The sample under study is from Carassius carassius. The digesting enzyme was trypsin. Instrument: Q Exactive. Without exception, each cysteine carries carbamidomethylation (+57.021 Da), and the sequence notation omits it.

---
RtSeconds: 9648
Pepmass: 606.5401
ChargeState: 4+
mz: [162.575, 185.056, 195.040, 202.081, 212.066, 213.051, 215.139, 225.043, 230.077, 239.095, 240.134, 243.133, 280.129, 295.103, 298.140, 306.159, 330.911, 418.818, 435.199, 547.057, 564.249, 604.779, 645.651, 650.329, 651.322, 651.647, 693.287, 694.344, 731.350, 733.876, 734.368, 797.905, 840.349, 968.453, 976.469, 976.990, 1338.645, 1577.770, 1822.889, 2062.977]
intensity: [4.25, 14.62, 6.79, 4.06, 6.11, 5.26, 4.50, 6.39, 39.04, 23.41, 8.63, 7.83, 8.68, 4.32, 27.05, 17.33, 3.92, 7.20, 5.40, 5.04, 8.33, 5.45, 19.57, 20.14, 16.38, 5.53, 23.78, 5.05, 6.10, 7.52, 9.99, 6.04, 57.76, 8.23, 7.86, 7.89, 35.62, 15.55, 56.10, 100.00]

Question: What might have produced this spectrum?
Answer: DNIEEDLQKLQEKFEEEMR
Estimated confidence: 99%
Other contenders: n/a

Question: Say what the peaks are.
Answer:
202.081 a2
212.066 b2-H2O
213.051 b2-NH3
215.139 internal-IE-CO
230.077 b2
243.133 internal-IE
306.159 y2
435.199 y3
564.249 y4
651.322 y15+++
693.287 y5
694.344 y16+++
733.876 y11++
797.905 y12++
840.349 y6
968.453 y7
976.469 y15++
1338.645 y10
1577.770 y12-NH3
1822.889 y14
2062.977 y16-H2O

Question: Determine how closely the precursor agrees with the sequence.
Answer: The computed m/z is 606.5403; the error is therefore -0.4 ppm.

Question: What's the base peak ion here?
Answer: The peak at m/z 2062.977 comes from y16-H2O, that is, the last 16 residues (EEDLQKLQEKFEEEMR), charge 1+ after loss of water.